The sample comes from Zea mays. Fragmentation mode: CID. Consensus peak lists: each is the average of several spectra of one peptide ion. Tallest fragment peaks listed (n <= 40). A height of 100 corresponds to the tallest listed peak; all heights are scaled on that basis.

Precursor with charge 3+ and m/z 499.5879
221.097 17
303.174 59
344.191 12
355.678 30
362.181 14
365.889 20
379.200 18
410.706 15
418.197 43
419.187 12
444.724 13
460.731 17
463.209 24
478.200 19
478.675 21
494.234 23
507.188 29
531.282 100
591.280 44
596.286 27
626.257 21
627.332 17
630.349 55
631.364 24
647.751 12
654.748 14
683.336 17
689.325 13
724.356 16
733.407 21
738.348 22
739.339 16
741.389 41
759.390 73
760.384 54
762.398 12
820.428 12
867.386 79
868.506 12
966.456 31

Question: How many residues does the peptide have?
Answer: The peptide is 12 residues long.

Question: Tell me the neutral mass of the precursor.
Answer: 1495.742 Da, calculated as (m/z − 1.00728) × 3.

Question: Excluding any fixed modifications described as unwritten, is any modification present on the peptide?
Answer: No reportable modification.

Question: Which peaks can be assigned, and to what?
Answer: 303.174 y(2) | 418.197 y(3) | 531.282 y(4) | 630.349 y(5) | 759.390 y(6) | 379.200 b(3) | 494.234 b(4) | 591.280 b(5) | 738.348 b(6) | 867.386 b(7) | 966.456 b(8) | 444.724 y(7)-H2O++ | 362.181 b(3)-NH3 | 478.200 internal QHDP | 739.339 b(6) M+1 | 760.384 y(6) M+1

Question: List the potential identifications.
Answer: LQHDPFEVLDQR, probability 99%

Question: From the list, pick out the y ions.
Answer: y2, y3, y4, y5 and y6.